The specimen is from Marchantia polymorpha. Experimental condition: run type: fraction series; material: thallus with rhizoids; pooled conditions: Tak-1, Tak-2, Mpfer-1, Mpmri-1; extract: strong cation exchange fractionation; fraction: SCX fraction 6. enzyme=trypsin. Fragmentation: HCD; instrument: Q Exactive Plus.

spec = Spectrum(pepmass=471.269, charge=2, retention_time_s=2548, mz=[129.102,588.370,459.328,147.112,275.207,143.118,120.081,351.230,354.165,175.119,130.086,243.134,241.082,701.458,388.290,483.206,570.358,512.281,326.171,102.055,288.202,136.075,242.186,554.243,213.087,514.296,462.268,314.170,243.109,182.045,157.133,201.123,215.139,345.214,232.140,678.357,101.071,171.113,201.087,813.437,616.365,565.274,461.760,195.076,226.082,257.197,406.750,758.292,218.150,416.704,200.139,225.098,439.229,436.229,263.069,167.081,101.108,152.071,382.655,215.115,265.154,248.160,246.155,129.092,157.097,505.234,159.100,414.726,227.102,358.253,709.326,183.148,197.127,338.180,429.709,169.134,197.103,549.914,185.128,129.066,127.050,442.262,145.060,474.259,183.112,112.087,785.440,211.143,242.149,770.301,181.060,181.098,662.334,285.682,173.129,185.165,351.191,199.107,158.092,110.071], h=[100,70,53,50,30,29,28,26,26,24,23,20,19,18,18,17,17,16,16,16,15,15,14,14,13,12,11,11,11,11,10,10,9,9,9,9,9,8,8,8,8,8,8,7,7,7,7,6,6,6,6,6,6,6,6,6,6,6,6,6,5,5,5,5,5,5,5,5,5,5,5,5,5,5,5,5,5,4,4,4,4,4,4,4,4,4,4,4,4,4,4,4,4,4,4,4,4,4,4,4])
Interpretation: [Gln->pyro-Glu]-QEIEALKK
Confidence: very strong
Next best: none
Calculated monoisotopic mass: 940.5229 Da | Share of listed intensity explained: 51% | Stretches of unproven order: Q1-E2
Ions assigned: immonium Q at 101.07; immonium K at 101.11; immonium E at 102.06; y1-H2O at 129.10; y1-NH3 at 130.09; y1 at 147.11; a2 at 213.09; b2 at 241.08; y2-H2O at 257.20; y2 at 275.21; y5-H2O^2 at 285.68; internal IEA at 314.17; a3 at 326.17; y6^2 at 351.23; b3 at 354.17; y3 at 388.29; y7-H2O^2 at 406.75; internal EALK at 442.26; y4 at 459.33; b4 at 483.21; b5 at 554.24; y5-H2O at 570.36; y5 at 588.37; y6 at 701.46